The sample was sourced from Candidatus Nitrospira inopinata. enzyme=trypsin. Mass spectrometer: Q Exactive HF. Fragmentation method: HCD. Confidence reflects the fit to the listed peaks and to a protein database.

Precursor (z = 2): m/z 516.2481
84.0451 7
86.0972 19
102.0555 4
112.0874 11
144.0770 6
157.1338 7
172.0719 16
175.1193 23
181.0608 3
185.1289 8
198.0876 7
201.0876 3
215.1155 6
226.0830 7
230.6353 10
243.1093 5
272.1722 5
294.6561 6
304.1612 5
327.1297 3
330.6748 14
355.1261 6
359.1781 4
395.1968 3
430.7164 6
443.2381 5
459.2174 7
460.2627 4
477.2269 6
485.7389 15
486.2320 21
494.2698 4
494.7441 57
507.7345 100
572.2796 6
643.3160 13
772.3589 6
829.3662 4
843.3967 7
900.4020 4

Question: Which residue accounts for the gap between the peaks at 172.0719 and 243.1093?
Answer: Observed difference: 71.0374. Matching residue: alanine (A). Residue mass: 71.0371.

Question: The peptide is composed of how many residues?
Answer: The peptide has 8 residues.

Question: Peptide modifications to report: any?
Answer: Yes, list carbamylation on the N-terminus.

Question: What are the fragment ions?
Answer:
84.0451,imm E-H2O
102.0555,imm E
112.0874,imm R-NH3
144.0770,a1
172.0719,b1
175.1193,y1
201.0876,internal-AE
215.1155,a2
226.0830,b2-NH3
243.1093,b2
304.1612,y2
330.6748,y5 2+
355.1261,b3-NH3
395.1968,y6 2+
430.7164,y7 2+
443.2381,y3-NH3
460.2627,y3
486.2320,internal-EAER
507.7345,p-NH3 2+
572.2796,y4-NH3
643.3160,y5-NH3
772.3589,y6-NH3
843.3967,y7-NH3

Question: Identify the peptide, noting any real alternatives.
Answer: (+43.01)-QAEAERER (prob. 85%)

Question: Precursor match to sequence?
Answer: The error is +2.4 ppm, given a calculated m/z of 516.2469.

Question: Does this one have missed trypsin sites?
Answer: 1, after R6.

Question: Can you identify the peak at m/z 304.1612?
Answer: The peak at m/z 304.1612 is assigned to y2, which represents the last 2 residues (ER), charge 1+.